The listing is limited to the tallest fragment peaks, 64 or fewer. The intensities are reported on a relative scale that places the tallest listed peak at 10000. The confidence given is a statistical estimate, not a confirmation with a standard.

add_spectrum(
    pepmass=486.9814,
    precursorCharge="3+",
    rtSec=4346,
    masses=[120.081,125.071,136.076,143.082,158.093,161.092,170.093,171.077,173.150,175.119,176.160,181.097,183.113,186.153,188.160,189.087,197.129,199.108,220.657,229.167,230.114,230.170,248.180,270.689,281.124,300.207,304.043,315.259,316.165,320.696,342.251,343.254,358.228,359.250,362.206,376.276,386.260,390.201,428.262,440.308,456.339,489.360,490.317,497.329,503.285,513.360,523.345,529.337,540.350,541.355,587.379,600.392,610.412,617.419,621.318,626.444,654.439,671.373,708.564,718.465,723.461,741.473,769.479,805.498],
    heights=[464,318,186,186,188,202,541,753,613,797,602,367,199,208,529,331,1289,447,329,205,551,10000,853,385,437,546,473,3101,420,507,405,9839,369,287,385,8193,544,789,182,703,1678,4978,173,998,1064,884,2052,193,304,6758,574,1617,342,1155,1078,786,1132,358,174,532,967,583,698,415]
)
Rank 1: (tmt)-IPTISTQLK(tmt) [0.99]
Precursor mass error: +0.0 ppm; Intensity explained: 73%; Backbone bonds with an ion: 8 of 8; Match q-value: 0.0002; Protein match: Vinculin (Vcl, Q64727); Organism: Mus musculus; Precursor neutral mass: 1457.922 Da
Peak identities: [(161.092, "int. ST-CO"), (171.077, "int. ST-H2O"), (181.097, "int. PT-H2O"), (189.087, "int. ST"), (199.108, "int. PT"), (230.114, "int. TQ"), (230.170, "intact tag"), (315.259, "a(1)"), (343.254, "b(1)"), (359.250, "y(1)-NH3"), (376.276, "y(1)"), (440.308, "b(2)"), (489.360, "y(2)"), (513.360, "a(3)"), (523.345, "b(3)-H2O"), (541.355, "b(3)"), (600.392, "y(3)-NH3"), (617.419, "y(3)"), (626.444, "a(4)"), (654.439, "b(4)"), (718.465, "y(4)"), (723.461, "b(5)-H2O"), (741.473, "b(5)"), (805.498, "y(5)")]

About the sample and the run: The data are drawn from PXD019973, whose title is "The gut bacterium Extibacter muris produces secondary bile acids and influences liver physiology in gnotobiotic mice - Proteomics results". The sample is from Mus musculus. Sample details: material: liver. Protease used: trypsin. Source instrument: Q Exactive HF.